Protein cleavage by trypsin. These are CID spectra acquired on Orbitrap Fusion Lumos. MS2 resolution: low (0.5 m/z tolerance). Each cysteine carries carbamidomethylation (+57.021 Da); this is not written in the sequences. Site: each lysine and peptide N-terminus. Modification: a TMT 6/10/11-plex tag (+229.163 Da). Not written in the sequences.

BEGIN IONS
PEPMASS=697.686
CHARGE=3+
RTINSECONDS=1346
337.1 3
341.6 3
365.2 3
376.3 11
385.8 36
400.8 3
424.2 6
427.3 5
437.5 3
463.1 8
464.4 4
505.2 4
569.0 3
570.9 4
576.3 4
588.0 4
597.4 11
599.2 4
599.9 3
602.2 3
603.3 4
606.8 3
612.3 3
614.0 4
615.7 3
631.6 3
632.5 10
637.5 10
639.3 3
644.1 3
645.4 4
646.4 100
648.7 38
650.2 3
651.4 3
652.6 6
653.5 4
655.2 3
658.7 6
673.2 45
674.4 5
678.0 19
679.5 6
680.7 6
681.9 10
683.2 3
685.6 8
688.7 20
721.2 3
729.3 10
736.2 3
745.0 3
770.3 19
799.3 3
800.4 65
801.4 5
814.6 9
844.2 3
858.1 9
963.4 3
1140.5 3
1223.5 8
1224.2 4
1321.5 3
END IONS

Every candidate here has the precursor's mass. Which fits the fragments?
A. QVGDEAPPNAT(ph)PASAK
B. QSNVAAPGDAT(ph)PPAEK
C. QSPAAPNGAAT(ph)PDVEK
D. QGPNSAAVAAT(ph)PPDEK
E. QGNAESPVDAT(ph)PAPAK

The answer is B, QSNVAAPGDAT(ph)PPAEK. For the b and y ions, the match counts are 2 for A, 16 for B, 3 for C, 4 for D and 5 for E.

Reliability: confident
Fragment assignments:
376.3 y1
505.2 y2
576.3 y3
673.2 y4
770.3 y5
385.8 y5++
646.4 y10++
681.9 y11++
729.3 b5
800.4 b6
1140.5 b10
570.9 b10++
1321.5 b11
463.1 y7-H3PO4++
597.4 y10-H3PO4++
637.5 y10-H2O++
1223.5 b11-H3PO4
612.3 b11-H3PO4++
745.0 b14-H3PO4++
801.4 b6 M+1